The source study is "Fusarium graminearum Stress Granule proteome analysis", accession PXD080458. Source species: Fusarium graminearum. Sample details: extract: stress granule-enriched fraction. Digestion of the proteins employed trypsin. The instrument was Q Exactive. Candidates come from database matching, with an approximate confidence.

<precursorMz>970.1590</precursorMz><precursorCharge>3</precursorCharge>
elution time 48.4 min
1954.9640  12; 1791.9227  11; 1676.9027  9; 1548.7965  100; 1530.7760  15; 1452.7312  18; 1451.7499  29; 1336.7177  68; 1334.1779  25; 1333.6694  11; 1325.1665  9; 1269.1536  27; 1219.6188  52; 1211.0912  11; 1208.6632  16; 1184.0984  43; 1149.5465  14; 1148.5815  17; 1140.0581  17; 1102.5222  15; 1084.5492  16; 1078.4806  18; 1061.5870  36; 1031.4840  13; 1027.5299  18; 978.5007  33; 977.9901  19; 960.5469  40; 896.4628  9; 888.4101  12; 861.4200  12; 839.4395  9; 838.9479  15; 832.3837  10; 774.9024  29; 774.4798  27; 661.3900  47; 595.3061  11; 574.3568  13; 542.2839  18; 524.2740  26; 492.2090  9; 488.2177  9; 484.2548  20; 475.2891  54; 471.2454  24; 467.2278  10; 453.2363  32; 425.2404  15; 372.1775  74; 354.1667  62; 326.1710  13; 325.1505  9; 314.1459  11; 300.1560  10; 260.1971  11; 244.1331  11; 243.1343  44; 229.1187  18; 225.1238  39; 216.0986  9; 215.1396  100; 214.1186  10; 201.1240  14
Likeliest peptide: EIEVAAQNVYDKPN(+0.98)GAFTGEISVSQLK, probability 99%
Chemical formula: C128H202N32O45 | From protein: Triosephosphate isomerase (FUG_LOCUS103904, A0A2H3G528) | Position in protein: 57-83 | Protein's organism: Gibberella zeae | Neutral mass: 2907.455 Da | Order not shown by the fragments: E1-I2, G15-A16, G19-E20, S24-Q25, L26-K27
Peak annotations: 260.20 is y2, 475.29 is y4, 574.36 is y5, 661.39 is y6, 774.48 is y7, 960.55 is y9, 1061.59 is y10, 1208.66 is y11, 1336.72 is y13, 1451.75 is y14, 1548.80 is y15, 774.90 is y15(2+), 1676.90 is y16, 838.95 is y16(2+), 1791.92 is y17, 896.46 is y17(2+), 1954.96 is y18, 977.99 is y18(2+), 1027.53 is y19(2+), 1084.55 is y20(2+), 1148.58 is y21(2+), 1184.10 is y22(2+), 1219.62 is y23(2+), 1269.15 is y24(2+), 1333.67 is y25(2+), 243.13 is b2, 372.18 is b3, 471.25 is b4, 542.28 is b5, 1530.78 is y15-H2O, 1140.06 is y21-NH3(2+), 1325.17 is y25-NH3(2+), 225.12 is b2-H2O, 354.17 is b3-H2O, 453.24 is b4-H2O, 524.27 is b5-H2O, 595.31 is b6-H2O, 215.14 is a2, 201.12 is int IS, 214.12 is int NV, 216.10 is int SQ, 229.12 is int EV, 300.16 is int EVA, 314.15 is int AQN, 488.22 is int PN(+0.98)GAF, 492.21 is int NVYD, 1334.18 is y25(2+) isotope